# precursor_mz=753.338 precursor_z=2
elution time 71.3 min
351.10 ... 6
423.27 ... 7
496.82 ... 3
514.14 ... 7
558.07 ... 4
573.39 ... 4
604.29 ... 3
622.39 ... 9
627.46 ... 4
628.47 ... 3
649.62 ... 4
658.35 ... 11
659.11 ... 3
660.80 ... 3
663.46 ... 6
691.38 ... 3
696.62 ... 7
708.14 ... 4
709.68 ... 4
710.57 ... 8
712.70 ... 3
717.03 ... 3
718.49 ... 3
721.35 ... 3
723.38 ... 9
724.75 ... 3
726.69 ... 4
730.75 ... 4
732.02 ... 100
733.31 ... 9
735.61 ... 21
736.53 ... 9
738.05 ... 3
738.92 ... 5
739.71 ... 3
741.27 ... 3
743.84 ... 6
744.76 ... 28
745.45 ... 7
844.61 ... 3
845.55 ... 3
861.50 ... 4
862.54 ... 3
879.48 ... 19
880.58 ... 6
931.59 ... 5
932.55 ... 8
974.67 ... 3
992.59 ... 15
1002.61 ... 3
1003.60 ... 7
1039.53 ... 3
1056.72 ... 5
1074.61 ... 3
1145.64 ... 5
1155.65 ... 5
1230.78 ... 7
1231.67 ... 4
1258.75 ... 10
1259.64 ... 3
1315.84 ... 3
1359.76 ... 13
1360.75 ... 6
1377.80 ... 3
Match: (carb)-FC(cam)YLESGRSSEK 85%; or something else 15%
Mods: carbamylation on the N-terminus and carbamidomethylation on C2 | Elemental formula: C63H96N18O23S | Calculated monoisotopic mass: 1504.6616 Da | Share of listed intensity explained: 34% | Backbone bonds with an ion: 8 of 11 | Protein match: Teichoic acid poly(glycerol phosphate) polymerase (tagF, P13485) | Species: Bacillus subtilis | Neutral mass: 1504.661 Da | Order not fixed by the main ion series: E5-S6, G7-R8
Peaks accounted for:
351.10  b2
514.14  b3
627.46  b4
658.35  y11²⁺
663.46  y6
733.31  y7-NH3
744.76  parent-H2O²⁺
861.50  y8-H2O
879.48  y8
880.58  y8+i
974.67  y9-H2O
992.59  y9
1039.53  b8-NH3
1056.72  b8
1155.65  y10
1230.78  b10
1231.67  b10+i
1359.76  b11
1360.75  b11+i

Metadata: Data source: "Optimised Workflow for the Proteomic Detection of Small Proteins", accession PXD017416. The sample material stems from Bacillus subtilis subsp. subtilis str. 168. Experimental condition: strain: 168 trp+; material: cells; extract: Lys-C digest; method: LTQ Orbitrap Elite, CID. For these spectra the fragmentation method was CID. The fragment scans are low resolution (about ±0.5 m/z).